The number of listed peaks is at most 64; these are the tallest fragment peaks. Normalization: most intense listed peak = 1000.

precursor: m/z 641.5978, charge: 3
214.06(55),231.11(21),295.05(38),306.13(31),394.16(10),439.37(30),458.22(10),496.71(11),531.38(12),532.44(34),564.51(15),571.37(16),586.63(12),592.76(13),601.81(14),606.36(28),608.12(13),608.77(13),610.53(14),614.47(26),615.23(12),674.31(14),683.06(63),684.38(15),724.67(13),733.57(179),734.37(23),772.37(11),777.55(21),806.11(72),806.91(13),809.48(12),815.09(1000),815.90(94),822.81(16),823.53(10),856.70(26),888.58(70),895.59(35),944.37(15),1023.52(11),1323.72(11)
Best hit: FM(+15.99)YTDWADRDNGEMR
ID confidence: 99%
Other contenders: none close
Mods: oxidation on M2
Chemical formula: C81H115N23O28S2
Error: -0.4 ppm
Bonds covered: 8 of 14
Residues whose order the peaks leave open: D5-W6, A7-D8, R9-D10, N11-E13, M14-R15
Labelled peaks:
214.06(55) <n/a>,231.11(21) <n/a>,295.05(38) <b2>,306.13(31) <y2>,394.16(10) <n/a>,439.37(30) <y7^2+>,458.22(10) <n/a>,496.71(11) <n/a>,531.38(12) <n/a>,532.44(34) <y9^2+>,564.51(15) <n/a>,571.37(16) <n/a>,586.63(12) <n/a>,592.76(13) <n/a>,601.81(14) <n/a>,606.36(28) <y5>,608.12(13) <n/a>,608.77(13) <n/a>,610.53(14) <n/a>,614.47(26) <n/a>,615.23(12) <n/a>,674.31(14) <n/a>,683.06(63) <y11^2+>,684.38(15) <n/a>,724.67(13) <n/a>,733.57(179) <y12^2+>,734.37(23) <n/a>,772.37(11) <n/a>,777.55(21) <n/a>,806.11(72) <n/a>,806.91(13) <n/a>,809.48(12) <n/a>,815.09(1000) <y13^2+>,815.90(94) <n/a>,822.81(16) <n/a>,823.53(10) <n/a>,856.70(26) <n/a>,888.58(70) <y14^2+>,895.59(35) <n/a>,944.37(15) <n/a>,1023.52(11) <n/a>,1323.72(11) <n/a>

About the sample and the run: The peptides come from proteins digested with trypsin. MS2 resolution: low (0.5 m/z tolerance).